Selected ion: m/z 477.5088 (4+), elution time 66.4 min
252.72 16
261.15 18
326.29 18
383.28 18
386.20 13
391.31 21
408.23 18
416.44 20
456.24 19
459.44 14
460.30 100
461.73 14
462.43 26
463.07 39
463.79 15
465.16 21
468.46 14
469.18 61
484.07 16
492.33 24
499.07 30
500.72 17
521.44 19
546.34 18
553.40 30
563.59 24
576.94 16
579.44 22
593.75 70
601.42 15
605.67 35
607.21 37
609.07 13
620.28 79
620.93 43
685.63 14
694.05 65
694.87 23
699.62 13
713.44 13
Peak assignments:
y3 +QIR	416.44
y4 +H	553.40
y5 +C[Carbamidomethyl]	713.44
y8++ +ALV	499.07
y9++ +E	563.59
y10++ +N	620.28
y11++ +F	694.05
y11+++	463.07
y15+++	593.75
b4	408.23
b5 +I	521.44
b8++ +FNE	456.24
b4-NH3	391.31
ID: KAAHIFNEALVC[Carbamidomethyl]HQIR
Posterior probability: 0.99
Monoisotopic mass: 1905.9996 Da; Explained intensity: 41%; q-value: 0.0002; Organism: Canis lupus; Measured neutral mass: 1906.006 Da; Order not shown by the fragments: A2-H4, A9-V11, Q14-R16

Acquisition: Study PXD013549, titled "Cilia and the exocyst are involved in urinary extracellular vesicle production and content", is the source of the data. The sample was taken from Canis lupus familiaris. Conditions of this sample: strain: MDCK; material: extracellular vesicles from conditioned medium; medium: MEM with 5% exosome-depleted FBS; extract: ultracentrifugation pellet, tryptic digest. Proteolytic enzyme: trypsin. The measurements were made on LTQ Orbitrap Elite. Fragments were measured at unit resolution, so match them within 0.5 m/z.